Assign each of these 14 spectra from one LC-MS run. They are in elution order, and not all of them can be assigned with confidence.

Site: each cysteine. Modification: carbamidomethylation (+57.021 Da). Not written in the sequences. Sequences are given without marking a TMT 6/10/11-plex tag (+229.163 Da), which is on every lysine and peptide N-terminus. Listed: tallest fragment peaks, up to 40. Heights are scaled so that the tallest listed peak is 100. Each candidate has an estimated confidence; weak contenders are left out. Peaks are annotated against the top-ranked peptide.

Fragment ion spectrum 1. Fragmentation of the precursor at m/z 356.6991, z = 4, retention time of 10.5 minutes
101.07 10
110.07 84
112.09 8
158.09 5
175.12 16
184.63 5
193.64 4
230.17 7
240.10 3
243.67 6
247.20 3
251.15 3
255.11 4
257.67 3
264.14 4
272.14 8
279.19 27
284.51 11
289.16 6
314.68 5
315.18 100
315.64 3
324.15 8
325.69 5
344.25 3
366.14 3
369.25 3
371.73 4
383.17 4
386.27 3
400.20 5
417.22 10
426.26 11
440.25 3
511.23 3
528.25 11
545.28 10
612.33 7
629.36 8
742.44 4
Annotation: b3^2+ 315.18, imm. H 110.07, y1 175.12, y4-NH3 528.25, imm. Q 101.07, y3 417.22, y4 545.28, b3 629.36, y2-NH3 272.14, imm. R-NH3 112.09, b3-NH3 612.33, whole tag 230.17, y2 289.16, y1-NH3 158.09, y3-NH3 400.20, b4^2+ 371.73, b4 742.44, b1^2+ 193.64, b2^2+ 257.67, internal-LH 251.15, b5^2+ 440.25, b1 386.27
ID: RQDLHQQNR 0.99
Error: +2.1 ppm

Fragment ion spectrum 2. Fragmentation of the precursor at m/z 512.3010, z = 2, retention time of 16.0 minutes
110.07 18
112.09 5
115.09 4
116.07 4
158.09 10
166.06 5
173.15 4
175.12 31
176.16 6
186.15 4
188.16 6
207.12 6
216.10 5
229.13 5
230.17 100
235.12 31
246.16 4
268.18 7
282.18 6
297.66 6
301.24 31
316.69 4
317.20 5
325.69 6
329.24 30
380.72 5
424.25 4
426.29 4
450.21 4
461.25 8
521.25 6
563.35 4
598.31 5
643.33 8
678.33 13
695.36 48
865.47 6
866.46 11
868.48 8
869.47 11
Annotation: whole tag 230.17, y6 695.36, a1 301.24, y1 175.12, internal-PH 235.12, b1 329.24, imm. H 110.07, y6-NH3 678.33, y1-NH3 158.09, y4 461.25, internal-PH-CO 207.12, internal-PHSQA 521.25, b4^2+ 325.69, imm. R-NH3 112.09, internal-SQ 216.10, b5-H2O^2+ 380.72, y5 598.31, y2-NH3 229.13, y2 246.16, b2 426.29, b4-H2O^2+ 316.69, b3 563.35, internal-PHSQ 450.21
ID: VPHSQAR 0.99
Error: +4.9 ppm
From protein: sn-1-specific diacylglycerol lipase ABHD11 (Abhd11, Q8K4F5)

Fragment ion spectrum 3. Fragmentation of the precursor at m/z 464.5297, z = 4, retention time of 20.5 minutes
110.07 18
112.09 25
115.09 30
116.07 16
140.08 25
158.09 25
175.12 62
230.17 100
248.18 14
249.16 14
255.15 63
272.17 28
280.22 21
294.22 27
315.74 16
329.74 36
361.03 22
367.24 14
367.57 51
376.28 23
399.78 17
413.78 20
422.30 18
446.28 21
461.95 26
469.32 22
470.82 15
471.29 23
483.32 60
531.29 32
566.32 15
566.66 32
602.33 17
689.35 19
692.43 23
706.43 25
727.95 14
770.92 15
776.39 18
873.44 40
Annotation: whole tag 230.17, y2-NH3 255.15, y1 175.12, b5-NH3^2+ 483.32, y9 873.44, b2^2+ 329.74, y5 531.29, y2 272.17, b1^2+ 294.22, y1-NH3 158.09, imm. R-NH3 112.09, b10^2+ 706.43, b10^3+ 471.29, b4^2+ 413.78, y7 689.35, y8 776.39, y6 602.33
ID: KAPARPSSASATPR 0.99
Error: +3.0 ppm
From protein: Microtubule-associated protein 1S (Map1s, Q8C052)

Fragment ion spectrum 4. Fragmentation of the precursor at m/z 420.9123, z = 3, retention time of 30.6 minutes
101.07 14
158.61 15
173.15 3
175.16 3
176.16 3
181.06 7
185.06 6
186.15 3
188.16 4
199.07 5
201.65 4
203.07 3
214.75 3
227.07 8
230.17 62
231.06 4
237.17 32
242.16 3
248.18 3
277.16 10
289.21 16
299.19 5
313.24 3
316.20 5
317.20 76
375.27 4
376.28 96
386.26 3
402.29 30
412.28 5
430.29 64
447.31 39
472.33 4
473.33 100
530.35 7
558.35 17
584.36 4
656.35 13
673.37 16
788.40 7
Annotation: y2 473.33, y1 376.28, b1 317.20, b2 430.29, whole tag 230.17, y2^2+ 237.17, a2 402.29, b3 558.35, a1 289.21, b4 673.37, imm. Q 101.07, b4-NH3 656.35, a3 530.35, b5 788.40, b2-H2O 412.28, internal-DD 231.06, internal-DD-CO 203.07
ID: SLQDDPK 0.99
Error: +1.9 ppm
From protein: Nebulin (Neb, A0A571BF58)

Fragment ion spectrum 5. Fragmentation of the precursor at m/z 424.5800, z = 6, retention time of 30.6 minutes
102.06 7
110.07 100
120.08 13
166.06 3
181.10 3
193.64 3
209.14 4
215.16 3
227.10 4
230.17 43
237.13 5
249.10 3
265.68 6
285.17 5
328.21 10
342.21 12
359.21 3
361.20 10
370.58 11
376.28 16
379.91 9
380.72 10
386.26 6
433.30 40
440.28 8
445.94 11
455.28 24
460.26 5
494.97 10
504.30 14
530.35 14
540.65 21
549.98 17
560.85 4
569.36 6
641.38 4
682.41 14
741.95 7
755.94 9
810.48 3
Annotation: imm. H 110.07, whole tag 230.17, y2 433.30, b8^3+ 455.28, b10^3+ 549.98, y1 376.28, b9^3+ 504.30, y3 530.35, b8^2+ 682.41, imm. F 120.08, b4^2+ 342.21, b6^3+ 379.91, b9^2+ 755.94, b2-NH3 440.28, imm. E 102.06, y3^2+ 265.68, b6^2+ 569.36, internal-HV 237.13, internal-HV-CO 209.14, y4-H2O 641.38, b6-NH3^2+ 560.85, internal-PE 227.10, b1^2+ 193.64
ID: RAPEPKPEFHVHEPGK 0.90
Error: -2.4 ppm
From protein: Titin (Ttn, A2ASS6)

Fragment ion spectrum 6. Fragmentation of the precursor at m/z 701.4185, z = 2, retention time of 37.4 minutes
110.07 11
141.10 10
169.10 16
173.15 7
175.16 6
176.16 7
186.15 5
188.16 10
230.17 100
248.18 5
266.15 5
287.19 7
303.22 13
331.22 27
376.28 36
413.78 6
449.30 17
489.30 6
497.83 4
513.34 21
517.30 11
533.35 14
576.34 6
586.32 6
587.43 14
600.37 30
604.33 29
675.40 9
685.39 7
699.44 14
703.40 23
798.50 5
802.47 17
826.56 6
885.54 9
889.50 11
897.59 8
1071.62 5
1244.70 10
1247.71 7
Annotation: whole tag 230.17, y1 376.28, y3 600.37, b3 604.33, b1 331.22, b4 703.40, y2 513.34, b5 802.47, y4 699.44, a1 303.22, b6 889.50, imm. H 110.07, b2 517.30, a4 675.40, y6 885.54, b4-H2O 685.39, a2 489.30, b3-H2O 586.32, a3 576.34, y5 798.50, y7 1071.62
ID: TWSVVSHK 0.99
Error: +3.0 ppm
From protein: Titin (Ttn, A2ASS6)

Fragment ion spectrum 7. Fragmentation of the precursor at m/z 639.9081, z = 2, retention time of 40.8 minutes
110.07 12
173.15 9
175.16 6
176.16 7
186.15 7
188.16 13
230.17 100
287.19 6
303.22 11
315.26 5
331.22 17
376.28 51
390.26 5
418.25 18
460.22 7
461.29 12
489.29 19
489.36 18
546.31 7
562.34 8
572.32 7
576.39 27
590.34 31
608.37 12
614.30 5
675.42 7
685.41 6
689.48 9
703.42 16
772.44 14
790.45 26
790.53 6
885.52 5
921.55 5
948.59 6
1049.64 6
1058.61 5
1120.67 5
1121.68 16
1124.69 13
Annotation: whole tag 230.17, y1 376.28, b4 590.34, y3 576.39, b6 790.45, b3 489.29, b2 418.25, y2 489.36, b1 331.22, b5 703.42, b6-H2O 772.44, a3 461.29, a1 303.22, y4 689.48, a4 562.34, b4-H2O 572.32, a5 675.42, b5-H2O 685.41, y7 948.59, y5 790.53, b7-H2O 885.52, a2 390.26
ID: TSATLSIK 0.50; TSATLSLK 0.50
The I/L forms fit the peaks equally well.

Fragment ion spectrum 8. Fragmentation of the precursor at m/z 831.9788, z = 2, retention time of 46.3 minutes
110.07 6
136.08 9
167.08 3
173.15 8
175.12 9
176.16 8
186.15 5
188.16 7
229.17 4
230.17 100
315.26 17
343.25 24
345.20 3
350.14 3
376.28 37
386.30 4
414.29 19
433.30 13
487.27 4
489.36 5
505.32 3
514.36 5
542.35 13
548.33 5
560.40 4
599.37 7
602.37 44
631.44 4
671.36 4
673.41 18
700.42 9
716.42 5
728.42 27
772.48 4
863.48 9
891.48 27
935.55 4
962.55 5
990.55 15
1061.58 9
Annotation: whole tag 230.17, y3 602.37, y1 376.28, b5 728.42, b6 891.48, b1 343.25, b2 414.29, y4 673.41, a1 315.26, b7 990.55, b3 542.35, imm. Y 136.08, a5 700.42, a6 863.48, b8 1061.58, b4 599.37, a7 962.55, a3 514.36, a2 386.30, y5 772.48, y6 935.55, internal-GEY 350.14, y2 505.32
ID: LAQGEYVAPEK 0.99
Error: +2.2 ppm
From protein: Long-chain-fatty-acid--CoA ligase 6 (Acsl6, Q91WC3)

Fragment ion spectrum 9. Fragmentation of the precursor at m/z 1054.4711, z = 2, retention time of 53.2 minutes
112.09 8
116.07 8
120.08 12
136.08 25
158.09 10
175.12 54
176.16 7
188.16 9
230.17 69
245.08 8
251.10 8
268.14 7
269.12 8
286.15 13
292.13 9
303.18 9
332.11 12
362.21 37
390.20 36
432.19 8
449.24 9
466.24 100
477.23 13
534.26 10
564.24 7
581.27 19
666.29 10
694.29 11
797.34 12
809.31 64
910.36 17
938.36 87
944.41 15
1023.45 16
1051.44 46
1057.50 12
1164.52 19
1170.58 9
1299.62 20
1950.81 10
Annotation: y3 466.24, b6 938.36, whole tag 230.17, b5 809.31, y1 175.12, b7 1051.44, a1 362.21, b1 390.20, imm. Y 136.08, y10 1299.62, y4 581.27, b8 1164.52, a6 910.36, a7 1023.45, y7 944.41, y2-NH3 286.15, b2 477.23, internal-SED 332.11, y8 1057.50, y6 797.34, imm. F 120.08, b4 694.29, y1-NH3 158.09, a4 666.29, b3 534.26, y9 1170.58, internal-YQ 292.13, y2 303.18, internal-DE 245.08, imm. R-NH3 112.09, y4-NH3 564.24
ID: CSGCDEIIFSEDYQR 0.99
Error: +4.1 ppm
From protein: LIM and cysteine-rich domains protein 1 (Lmcd1, Q8VEE1)

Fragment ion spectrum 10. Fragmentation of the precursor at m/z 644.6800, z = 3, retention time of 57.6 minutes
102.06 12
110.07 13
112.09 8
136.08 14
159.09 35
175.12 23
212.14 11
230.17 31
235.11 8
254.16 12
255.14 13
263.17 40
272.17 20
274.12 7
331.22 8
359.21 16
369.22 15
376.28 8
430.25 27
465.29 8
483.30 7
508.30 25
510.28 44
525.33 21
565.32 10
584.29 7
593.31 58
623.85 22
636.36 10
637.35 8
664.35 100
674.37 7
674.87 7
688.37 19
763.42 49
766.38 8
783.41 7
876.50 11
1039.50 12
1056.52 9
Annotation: b4 664.35, b3 593.31, b5 763.42, y4^2+ 263.17, imm. W 159.09, whole tag 230.17, b2 430.25, y4-NH3 508.30, y1 175.12, y4 525.33, y2 272.17, b1 359.21, imm. Y 136.08, y2-NH3 255.14, y2-H2O 254.16, y8-NH3 1039.50, imm. E 102.06, b6 876.50, y5-H2O 636.36, a3 565.32, y8 1056.52, internal-AY 235.11, y6-NH3 766.38, imm. R-NH3 112.09, y5-NH3 637.35, a1 331.22, y6 783.41, internal-SW 274.12
ID: EAYAVLSWEEPRPR 0.99
Error: +4.0 ppm
From protein: Myomesin-3 (Myom3, A2ABU4)

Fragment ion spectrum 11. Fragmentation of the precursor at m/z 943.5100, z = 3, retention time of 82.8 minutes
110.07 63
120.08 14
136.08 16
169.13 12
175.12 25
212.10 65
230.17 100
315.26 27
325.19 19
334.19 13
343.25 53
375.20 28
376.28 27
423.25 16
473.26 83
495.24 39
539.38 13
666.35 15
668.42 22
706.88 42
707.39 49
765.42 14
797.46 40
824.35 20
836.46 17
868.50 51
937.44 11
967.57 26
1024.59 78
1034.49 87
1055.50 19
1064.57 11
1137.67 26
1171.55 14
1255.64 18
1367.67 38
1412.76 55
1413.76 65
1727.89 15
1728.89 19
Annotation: whole tag 230.17, y9 1034.49, b8 1024.59, internal-PN 212.10, imm. H 110.07, b1 343.25, b6 868.50, b5 797.46, y12 1367.67, y3 375.20, a1 315.26, b9 1137.67, b7 967.57, y1 175.12, b4 668.42, y7 824.35, internal-IPN 325.19, imm. Y 136.08, y10 1171.55, b3 539.38, internal-PVH 334.19, y8 937.44
ID: LPVEEAVGIPNIPVHPIGYNDAER 0.99
Error: +0.4 ppm
From protein: N-acetylated-alpha-linked acidic dipeptidase 2 (Naalad2, Q9CZR2)

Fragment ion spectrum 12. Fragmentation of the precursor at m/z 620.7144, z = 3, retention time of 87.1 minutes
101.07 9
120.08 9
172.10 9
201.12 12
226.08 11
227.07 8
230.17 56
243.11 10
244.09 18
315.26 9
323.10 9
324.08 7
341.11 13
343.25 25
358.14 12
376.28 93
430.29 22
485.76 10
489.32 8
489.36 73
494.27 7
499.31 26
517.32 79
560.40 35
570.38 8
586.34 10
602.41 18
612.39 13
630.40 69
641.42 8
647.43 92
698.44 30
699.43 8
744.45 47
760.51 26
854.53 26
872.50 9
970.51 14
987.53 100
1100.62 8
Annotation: b7 987.53, y1 376.28, y4 647.43, b3 517.32, y2 489.36, b4 630.40, whole tag 230.17, b5 744.45, y3 560.40, y5 760.51, b3-H2O 499.31, b1 343.25, b2 430.29, internal-QD 244.09, a4 602.41, b7-NH3 970.51, b4-H2O 612.39, internal-NQD 358.14, internal-SL 201.12, internal-NQ 243.11, a1 315.26, b6 872.50, imm. Q 101.07, b8 1100.62, a3 489.32
ID: LSSLNQDLLSALK 0.99
Error: +4.3 ppm
From protein: Dystrophin (Dmd, P11531)

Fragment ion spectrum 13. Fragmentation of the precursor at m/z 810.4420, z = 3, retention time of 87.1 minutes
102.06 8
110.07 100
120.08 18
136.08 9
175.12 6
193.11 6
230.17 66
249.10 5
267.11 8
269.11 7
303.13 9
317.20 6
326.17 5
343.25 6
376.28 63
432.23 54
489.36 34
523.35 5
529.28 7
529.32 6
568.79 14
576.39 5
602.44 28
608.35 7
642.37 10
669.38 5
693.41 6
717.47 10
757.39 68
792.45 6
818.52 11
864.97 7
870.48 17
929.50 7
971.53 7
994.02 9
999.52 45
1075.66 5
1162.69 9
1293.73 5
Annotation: imm. H 110.07, b5 757.39, whole tag 230.17, y1 376.28, b2 432.23, b7 999.52, y2 489.36, y3 602.44, b6 870.48, b8^2+ 568.79, y5 818.52, y4 717.47, b4 642.37, y9 1162.69, imm. E 102.06, internal-EH 267.11, a7 971.53, internal-HM 269.11, b3 529.28, y8-H2O^2+ 529.32, b1 317.20, internal-DPI 326.17, y10 1293.73, internal-EH-H2O 249.10, y8 1075.66
ID: SDPIDIEHMSSGLTDLLK 0.99
Error: +4.8 ppm
From protein: Sec1 family domain-containing protein 2 (Scfd2, Q8BTY8)

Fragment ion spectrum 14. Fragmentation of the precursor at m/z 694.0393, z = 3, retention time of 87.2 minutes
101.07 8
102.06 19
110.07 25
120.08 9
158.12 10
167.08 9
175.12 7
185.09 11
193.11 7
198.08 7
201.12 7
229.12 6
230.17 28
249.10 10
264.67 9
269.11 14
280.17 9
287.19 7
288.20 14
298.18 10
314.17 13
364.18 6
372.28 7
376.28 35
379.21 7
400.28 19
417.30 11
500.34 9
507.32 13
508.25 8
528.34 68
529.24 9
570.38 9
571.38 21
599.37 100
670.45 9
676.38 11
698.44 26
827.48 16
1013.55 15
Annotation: b4 599.37, b3 528.34, whole tag 230.17, b5 698.44, imm. H 110.07, a4 571.38, b2 400.28, imm. E 102.06, b6 827.48, b8 1013.55, internal-HM 269.11, internal-PS 185.09, internal-PSLLQH 676.38, internal-PSL 298.18, a3 500.34, internal-PSL-H2O 280.17, y4 529.24, a5 670.45, internal-PS-H2O 167.08, imm. Q 101.07, b1 287.19, a2 372.28, internal-SL 201.12, internal-LQH 379.21, internal-VE 229.12
ID: GLQAVEADPSLLQHMLE 0.99
Error: +4.2 ppm
From protein: Death domain-containing protein CRADD (Cradd, O88843)

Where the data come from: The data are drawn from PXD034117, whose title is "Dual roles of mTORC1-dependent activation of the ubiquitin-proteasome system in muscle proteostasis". The sample analysed here came from Mus musculus. The sample: material: skeletal muscle. Proteolysis: trypsin. Instrument of acquisition: Q Exactive HF.